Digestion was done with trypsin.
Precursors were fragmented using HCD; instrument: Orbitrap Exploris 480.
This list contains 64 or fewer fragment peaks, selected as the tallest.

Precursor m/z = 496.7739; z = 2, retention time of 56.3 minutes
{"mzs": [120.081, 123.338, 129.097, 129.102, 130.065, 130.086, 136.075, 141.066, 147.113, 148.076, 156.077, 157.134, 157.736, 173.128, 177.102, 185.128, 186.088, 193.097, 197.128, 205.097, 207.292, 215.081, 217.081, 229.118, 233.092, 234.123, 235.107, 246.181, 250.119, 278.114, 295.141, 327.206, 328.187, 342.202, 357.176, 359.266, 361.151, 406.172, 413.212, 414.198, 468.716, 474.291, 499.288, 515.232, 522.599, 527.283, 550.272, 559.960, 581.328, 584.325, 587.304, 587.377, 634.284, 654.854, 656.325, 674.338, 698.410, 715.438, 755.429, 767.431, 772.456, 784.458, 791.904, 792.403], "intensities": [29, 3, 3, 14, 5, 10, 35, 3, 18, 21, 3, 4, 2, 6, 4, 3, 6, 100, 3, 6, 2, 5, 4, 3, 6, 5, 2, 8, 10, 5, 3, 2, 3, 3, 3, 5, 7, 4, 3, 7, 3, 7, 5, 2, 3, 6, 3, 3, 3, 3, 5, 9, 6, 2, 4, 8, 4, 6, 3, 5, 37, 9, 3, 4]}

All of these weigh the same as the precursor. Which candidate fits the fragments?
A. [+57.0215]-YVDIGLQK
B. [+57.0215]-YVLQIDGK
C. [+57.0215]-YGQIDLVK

C, sequence [+57.0215]-YGQIDLVK.

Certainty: fairly high
Assigned peaks:
129.102,y1-H2O
130.086,y1-NH3
136.075,imm(Y)
147.113,y1
186.088,internal GQ
193.097,a1
229.118,internal ID
246.181,y2
250.119,a2
278.114,b2
328.187,internal DLV
342.202,internal IDL
357.176,internal QID
359.266,y3
406.172,b3
414.198,internal GQID
474.291,y4
587.377,y5
634.284,b5
698.410,y6-NH3
715.438,y6
755.429,y7-NH3
772.456,y7